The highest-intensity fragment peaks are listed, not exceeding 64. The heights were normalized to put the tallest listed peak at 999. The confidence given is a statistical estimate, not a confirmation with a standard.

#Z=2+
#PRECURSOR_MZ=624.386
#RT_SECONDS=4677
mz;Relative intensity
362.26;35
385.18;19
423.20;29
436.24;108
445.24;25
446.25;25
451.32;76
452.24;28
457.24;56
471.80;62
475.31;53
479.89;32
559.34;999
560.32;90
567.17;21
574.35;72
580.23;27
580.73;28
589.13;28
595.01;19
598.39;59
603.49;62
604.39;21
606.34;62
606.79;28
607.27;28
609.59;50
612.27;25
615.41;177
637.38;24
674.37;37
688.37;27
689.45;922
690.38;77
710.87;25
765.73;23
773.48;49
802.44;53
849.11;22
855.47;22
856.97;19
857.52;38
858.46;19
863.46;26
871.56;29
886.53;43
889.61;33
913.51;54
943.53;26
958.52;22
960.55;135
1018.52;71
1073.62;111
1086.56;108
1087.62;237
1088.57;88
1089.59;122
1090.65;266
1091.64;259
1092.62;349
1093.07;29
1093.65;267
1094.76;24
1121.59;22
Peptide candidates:
1) [TMTpro]-GLVDLSAIR (very high, 99%)
Modifications: a TMTpro tag on the N-terminus
Theoretical neutral mass: 1246.7570 Da
Share of listed intensity explained: 49%
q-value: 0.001
Stretches of unproven order: none
Assigned peaks: 362.26 [b1]; 457.24 [b2-H2O]; 475.31 [b2]; 559.34 [y5]; 560.32 [y5 isotope]; 574.35 [b3]; 615.41 [prec-H2O 2+]; 674.37 [y6]; 689.45 [b4]; 690.38 [b4 isotope]; 773.48 [y7]; 802.44 [b5]; 871.56 [b6-H2O]; 886.53 [y8]; 889.61 [b6]; 960.55 [b7]; 1073.62 [b8]

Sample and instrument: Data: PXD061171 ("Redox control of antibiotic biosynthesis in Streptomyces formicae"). Taxon: Streptomyces formicae. The digesting enzyme was trypsin. Instrument used: Orbitrap Eclipse. Fragmentation used: CID. Fragment masses are of low resolution, good to about 0.5 m/z.